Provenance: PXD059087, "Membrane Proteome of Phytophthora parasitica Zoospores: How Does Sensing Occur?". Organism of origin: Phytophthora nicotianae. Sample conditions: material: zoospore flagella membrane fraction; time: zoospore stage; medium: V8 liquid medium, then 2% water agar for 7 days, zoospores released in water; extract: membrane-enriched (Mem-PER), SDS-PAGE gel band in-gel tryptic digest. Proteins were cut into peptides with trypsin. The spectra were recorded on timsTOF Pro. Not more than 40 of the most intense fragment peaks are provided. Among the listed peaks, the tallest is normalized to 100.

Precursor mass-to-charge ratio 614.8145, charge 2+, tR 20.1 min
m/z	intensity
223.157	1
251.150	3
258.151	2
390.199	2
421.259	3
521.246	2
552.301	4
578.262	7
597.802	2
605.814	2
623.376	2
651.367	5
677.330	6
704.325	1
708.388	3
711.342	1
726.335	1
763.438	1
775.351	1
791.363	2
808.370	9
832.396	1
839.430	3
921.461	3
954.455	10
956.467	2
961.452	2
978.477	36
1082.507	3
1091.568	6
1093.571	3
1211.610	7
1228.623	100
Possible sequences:
- HLGIMVGMDQK: 0.99
Mods: none | Calculated monoisotopic mass: 1227.6104 Da | Explained intensity: 89% | Bonds covered: 10 of 10 | Residues the ladder does not order: none
Identified fragments:
- 1228.623: prec
- 978.477: y9
- 954.455: b9
- 808.370: y7
- 578.262: y5
- 1091.568: y10
- 677.330: y6
- 651.367: b6
- 552.301: b5
- 251.150: b2
- 708.388: b7
- 1082.507: b10
- 921.461: y8
- 421.259: b4
- 839.430: b8
- 390.199: y3
- 961.452: y9-NH3
- 623.376: a6
- 521.246: y4
- 605.814: prec-H2O^2
- 223.157: a2